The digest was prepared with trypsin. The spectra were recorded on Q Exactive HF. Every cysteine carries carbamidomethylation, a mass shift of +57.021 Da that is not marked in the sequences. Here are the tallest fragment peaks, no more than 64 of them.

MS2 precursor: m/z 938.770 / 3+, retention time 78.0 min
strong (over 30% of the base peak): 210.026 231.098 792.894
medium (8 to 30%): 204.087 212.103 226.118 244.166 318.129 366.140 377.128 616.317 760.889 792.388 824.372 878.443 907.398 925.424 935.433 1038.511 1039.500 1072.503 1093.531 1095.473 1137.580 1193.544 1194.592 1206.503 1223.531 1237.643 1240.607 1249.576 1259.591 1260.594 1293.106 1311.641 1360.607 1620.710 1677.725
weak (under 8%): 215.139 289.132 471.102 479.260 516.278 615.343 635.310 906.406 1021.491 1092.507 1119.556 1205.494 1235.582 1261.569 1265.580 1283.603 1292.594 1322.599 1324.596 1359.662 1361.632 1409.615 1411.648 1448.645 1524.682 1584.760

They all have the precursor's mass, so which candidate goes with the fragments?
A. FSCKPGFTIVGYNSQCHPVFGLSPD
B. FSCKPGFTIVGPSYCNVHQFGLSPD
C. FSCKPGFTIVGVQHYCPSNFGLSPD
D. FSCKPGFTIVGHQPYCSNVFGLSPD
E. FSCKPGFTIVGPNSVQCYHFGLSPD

E; FSCKPGFTIVGPNSVQCYHFGLSPD. The b and y ion matches total 11 for A, 11 for B, 11 for C, 13 for D and 16 for E.

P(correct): 0.99
Fragment ions: 231.098 is y2, 318.129 is y3, 635.310 is y6, 935.433 is y8, 1095.473 is y9, 1223.531 is y10, 1322.599 is y11, 1409.615 is y12, 1620.710 is y14, 1677.725 is y15, 824.372 is b7, 925.424 is b8, 1038.511 is b9, 1137.580 is b10, 1194.592 is b11, 1292.594 is b23(2+), 1205.494 is y10-18, 1206.503 is y10-17, 377.128 is b3-18, 907.398 is b8-18, 1021.491 is b9-17, 1119.556 is b10-18, 1283.603 is b23-18(2+), 212.103 is internal PN, 215.139 is internal TI, 289.132 is internal CK, 516.278 is internal PGFTI, 1293.106 is b23(2+) isotope